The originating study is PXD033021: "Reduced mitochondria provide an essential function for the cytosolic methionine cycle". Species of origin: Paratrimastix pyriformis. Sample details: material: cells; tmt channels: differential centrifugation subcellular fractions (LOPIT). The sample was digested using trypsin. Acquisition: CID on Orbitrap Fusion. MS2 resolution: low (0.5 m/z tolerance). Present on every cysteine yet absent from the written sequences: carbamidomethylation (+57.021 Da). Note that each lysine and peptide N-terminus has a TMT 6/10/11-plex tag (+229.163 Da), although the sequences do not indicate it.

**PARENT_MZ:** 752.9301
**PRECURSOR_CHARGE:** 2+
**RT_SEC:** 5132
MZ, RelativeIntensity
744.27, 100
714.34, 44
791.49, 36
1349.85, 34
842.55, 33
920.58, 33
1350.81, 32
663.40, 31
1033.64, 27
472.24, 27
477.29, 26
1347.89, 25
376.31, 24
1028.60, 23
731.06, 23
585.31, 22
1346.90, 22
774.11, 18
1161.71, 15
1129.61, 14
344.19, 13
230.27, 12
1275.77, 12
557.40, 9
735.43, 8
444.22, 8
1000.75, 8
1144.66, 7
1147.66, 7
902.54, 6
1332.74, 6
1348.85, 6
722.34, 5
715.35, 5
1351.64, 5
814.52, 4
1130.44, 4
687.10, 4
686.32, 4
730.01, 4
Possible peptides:
#1 NQLEQWTK (confidence 0.99)
Elemental formula: C62[13C]8H111N15[15N]2O19 | Share of listed intensity explained: 69% | Cleavages seen: 7 of 7 | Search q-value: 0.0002 | Protein: Nuclear RNA export factor (PAPYR_4148, A0ABQ8UQD8) | Residues: 591-598 | Taxon: Paratrimastix pyriformis | Measured neutral mass: 1503.846 Da | Order not fixed by the main ion series: none
Annotation: 744.27 is p-H2O^2, 714.34 is b4, 791.49 is y4, 842.55 is b5, 920.58 is y5, 663.40 is y3, 1033.64 is y6, 472.24 is b2, 477.29 is y2, 376.31 is y1, 1028.60 is b6, 585.31 is b3, 1161.71 is y7, 1129.61 is b7, 344.19 is b1, 557.40 is a3, 444.22 is a2, 1144.66 is y7-NH3, 902.54 is y5-H2O, 715.35 is b4 iso1, 814.52 is a5, 1130.44 is b7 iso1